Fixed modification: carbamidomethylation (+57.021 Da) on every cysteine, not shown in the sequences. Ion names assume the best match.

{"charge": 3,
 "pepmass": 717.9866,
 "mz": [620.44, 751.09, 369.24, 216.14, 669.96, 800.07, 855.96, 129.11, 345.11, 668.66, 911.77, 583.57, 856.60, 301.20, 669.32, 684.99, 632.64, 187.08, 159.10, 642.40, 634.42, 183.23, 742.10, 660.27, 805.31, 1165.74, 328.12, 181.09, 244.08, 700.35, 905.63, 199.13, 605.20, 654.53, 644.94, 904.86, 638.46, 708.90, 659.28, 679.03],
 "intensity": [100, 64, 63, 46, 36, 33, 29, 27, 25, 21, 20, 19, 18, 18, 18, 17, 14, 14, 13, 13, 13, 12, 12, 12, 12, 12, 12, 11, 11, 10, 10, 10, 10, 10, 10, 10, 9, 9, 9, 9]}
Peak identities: no ion series assigned
Sequence: no reliable match
Neutral mass: 2150.938 Da

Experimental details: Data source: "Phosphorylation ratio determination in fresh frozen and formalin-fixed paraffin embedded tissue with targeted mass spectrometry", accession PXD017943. Species of origin: Homo sapiens. Sample details: material: fresh frozen brain tissue; clinical group: normal brain. The instrument used was Orbitrap Fusion Lumos. The fragment scans are low resolution (about ±0.5 m/z).